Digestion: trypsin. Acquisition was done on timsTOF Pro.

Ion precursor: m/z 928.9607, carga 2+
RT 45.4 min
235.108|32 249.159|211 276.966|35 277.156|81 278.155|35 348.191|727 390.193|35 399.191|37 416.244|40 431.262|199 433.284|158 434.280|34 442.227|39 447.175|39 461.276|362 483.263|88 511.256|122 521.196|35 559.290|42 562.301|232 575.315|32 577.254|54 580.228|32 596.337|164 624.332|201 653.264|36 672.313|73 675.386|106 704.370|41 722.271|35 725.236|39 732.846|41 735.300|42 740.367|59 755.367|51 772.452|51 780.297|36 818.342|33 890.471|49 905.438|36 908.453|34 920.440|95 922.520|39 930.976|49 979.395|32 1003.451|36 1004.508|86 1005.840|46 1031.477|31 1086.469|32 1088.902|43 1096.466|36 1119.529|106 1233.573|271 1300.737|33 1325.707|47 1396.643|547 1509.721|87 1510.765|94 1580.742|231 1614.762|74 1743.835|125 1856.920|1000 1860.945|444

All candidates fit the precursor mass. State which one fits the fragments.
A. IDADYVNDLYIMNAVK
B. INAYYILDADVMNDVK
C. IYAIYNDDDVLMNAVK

Chosen: C (IYAIYNDDDVLMNAVK). Matched b and y fragment ions: 4 for A, 2 for B and 15 for C.

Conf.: near certain
Identified fragments: y4 431.26, y5 562.30, y6 675.39, y9 1004.51, y10 1119.53, y11 1233.57, y12 1396.64, y13 1509.72, y13^2 755.37, y14 1580.74, y15 1743.84, b2 277.16, b3 348.19, b4 461.28, b5 624.33, a2 249.16, a4 433.28, precursor-NH3^2 920.44, precursor 1856.92, internal-YA 235.11, internal-YAIY 511.26